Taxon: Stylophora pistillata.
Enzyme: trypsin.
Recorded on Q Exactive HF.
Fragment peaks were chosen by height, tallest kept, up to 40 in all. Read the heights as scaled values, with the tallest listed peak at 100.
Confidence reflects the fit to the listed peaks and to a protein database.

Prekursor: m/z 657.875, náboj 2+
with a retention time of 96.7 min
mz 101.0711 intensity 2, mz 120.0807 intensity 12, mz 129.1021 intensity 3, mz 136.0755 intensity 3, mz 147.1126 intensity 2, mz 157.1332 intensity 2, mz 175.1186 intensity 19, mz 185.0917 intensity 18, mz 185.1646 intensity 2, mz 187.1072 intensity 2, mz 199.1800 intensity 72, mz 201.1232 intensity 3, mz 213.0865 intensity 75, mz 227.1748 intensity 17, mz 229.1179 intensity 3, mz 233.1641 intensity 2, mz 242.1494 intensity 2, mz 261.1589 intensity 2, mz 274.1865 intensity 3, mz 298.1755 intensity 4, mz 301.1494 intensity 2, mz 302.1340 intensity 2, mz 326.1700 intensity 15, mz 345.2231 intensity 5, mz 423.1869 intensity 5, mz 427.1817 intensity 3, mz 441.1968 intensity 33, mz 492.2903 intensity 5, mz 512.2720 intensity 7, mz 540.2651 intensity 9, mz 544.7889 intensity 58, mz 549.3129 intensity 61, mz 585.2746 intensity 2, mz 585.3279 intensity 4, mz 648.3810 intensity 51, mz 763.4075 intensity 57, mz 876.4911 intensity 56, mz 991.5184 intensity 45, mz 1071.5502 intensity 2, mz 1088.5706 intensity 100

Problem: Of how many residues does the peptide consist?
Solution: Peptide length = 12 residues.

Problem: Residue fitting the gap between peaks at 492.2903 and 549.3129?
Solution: Delta = 57.0226; match: glycine (G) (residue mass 57.0215).

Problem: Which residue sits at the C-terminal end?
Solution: R (arginine).

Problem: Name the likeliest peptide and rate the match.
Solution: {"IIPDIDVGFAVR": 0.99}

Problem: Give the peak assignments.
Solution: y1 = 175.1186, y2 = 274.1865, y3 = 345.2231, y4 = 492.2903, y5 = 549.3129, y6 = 648.3810, y7 = 763.4075, y8 = 876.4911, y9 = 991.5184, y10 = 1088.5706, y10^2 = 544.7889, b2 = 227.1748, y10-17 = 1071.5502, a2 = 199.1800, internal-PD-28 = 185.0917, internal-DI-28 = 201.1232, internal-PD = 213.0865, internal-DI = 229.1179, internal-IPD = 326.1700, internal-PDID = 441.1968, internal-PDIDV = 540.2651, imm(F) = 120.0807

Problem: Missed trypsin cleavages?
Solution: Zero.